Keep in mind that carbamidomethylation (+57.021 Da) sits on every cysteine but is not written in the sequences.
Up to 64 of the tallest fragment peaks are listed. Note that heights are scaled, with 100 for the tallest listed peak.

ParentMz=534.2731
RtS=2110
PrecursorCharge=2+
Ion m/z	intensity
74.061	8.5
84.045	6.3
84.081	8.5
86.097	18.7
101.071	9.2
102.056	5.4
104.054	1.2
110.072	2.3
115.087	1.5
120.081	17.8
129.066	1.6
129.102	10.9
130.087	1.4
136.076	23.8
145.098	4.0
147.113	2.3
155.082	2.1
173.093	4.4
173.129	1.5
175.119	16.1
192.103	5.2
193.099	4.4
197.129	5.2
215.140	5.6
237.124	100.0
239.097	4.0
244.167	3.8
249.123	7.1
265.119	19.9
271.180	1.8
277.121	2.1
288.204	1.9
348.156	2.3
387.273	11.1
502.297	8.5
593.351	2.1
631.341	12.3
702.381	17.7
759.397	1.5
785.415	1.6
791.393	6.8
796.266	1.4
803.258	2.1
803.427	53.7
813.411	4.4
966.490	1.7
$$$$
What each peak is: y_1 175.12; y_2 288.20; y_3 387.27; y_4 502.30; y_5 631.34; y_6 702.38; y_7 803.43; y_8 966.49; b_2 265.12; y_2-17 271.18; y_7-18 785.42; b_3-18 348.16; a_1 74.06; a_2 237.12; TA-28 internal 145.10; TA-18 internal 155.08; TA internal 173.09; imm(E-18) 84.05; imm(L/I) 86.10; imm(E) 102.06; imm(Y) 136.08
Putative IDs:
1) TYTAEDVIR - near certain
Mods: none
Theoretical neutral mass: 1066.5295 Da
Error: +2.0 ppm
Backbone bonds with an ion: 8 of 8
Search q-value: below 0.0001
Neutral mass: 1066.532 Da
Order not shown by the fragments: none

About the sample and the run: The sample was obtained from Microbacterium sp. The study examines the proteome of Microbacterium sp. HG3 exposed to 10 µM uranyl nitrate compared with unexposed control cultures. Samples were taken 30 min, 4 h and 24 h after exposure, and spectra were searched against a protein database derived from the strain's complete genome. Proteins were cut into peptides with trypsin. Mass spectrometer: Q Exactive HF.